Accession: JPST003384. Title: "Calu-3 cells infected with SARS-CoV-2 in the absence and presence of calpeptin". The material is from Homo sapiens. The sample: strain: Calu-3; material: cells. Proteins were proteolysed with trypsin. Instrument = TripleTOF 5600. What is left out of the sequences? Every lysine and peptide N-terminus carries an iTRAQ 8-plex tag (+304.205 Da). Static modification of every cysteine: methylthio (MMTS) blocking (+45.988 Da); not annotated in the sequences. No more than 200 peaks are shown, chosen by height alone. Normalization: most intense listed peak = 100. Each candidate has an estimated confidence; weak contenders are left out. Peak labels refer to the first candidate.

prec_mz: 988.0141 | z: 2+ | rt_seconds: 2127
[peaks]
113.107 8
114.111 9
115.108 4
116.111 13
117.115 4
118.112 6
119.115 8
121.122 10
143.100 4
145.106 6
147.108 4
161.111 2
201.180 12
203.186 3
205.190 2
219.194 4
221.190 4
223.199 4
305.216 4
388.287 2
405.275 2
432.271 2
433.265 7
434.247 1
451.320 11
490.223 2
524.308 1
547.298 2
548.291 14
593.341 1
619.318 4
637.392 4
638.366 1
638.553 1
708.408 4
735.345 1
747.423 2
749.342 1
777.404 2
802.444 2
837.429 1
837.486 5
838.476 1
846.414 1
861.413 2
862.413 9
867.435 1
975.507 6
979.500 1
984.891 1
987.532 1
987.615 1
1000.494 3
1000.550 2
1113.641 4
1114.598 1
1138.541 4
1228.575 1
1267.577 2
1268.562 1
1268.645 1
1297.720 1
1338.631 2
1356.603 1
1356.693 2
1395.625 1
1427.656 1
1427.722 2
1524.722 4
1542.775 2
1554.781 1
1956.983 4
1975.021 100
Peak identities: 451.320 -> y1, 637.392 -> y3, 708.408 -> y4, 1356.693 -> y9, 1427.722 -> y10, 1542.775 -> y11, 433.265 -> b1, 548.291 -> b2, 862.413 -> b5, 975.507 -> b6, 1338.631 -> b9, 1524.722 -> b11, 405.275 -> a1, 979.500 -> prec-NH3++, 1975.021 -> prec, 113.107 -> tag reporter, 114.111 -> tag reporter, 115.108 -> tag reporter, 116.111 -> tag reporter, 117.115 -> tag reporter, 118.112 -> tag reporter, 119.115 -> tag reporter, 121.122 -> tag reporter
Call: QDAQDLYEAGEK
Posterior probability: 99%
Modifications: only the fixed ones
Monoisotopic mass: 1974.0156 Da
Mass error: -1.0 ppm
Share of listed intensity explained: 65%
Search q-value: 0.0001
Order not fixed by the main ion series: Q4-D5, Y7-E8, G10-E11